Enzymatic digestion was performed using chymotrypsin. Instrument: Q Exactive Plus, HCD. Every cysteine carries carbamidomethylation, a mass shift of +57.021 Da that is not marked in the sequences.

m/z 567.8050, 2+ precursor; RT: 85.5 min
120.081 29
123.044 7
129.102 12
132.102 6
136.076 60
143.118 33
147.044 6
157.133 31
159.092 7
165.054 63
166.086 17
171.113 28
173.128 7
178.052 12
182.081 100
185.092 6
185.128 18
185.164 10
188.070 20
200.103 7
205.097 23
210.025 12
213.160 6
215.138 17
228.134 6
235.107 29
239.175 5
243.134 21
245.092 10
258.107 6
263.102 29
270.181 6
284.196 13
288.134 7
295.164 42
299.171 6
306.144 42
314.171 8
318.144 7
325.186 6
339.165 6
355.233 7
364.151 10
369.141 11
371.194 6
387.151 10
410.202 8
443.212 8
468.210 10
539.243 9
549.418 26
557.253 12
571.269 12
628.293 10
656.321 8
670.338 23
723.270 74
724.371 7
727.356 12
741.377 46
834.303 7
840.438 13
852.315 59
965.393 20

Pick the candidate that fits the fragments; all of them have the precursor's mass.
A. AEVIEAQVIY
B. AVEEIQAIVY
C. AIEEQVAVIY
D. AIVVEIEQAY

The peptide is AIEEQVAVIY (C).

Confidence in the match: 0.99
Annotation: 136.076 -> immonium Y, 157.133 -> a2, 182.081 -> y1, 185.128 -> b2, 270.181 -> internal-VAV, 284.196 -> internal-AVI, 295.164 -> y2, 299.171 -> internal-QVA, 314.171 -> b3, 369.141 -> internal-EEQ-H2O, 387.151 -> internal-EEQ, 443.212 -> b4, 571.269 -> b5, 670.338 -> b6, 741.377 -> b7, 840.438 -> b8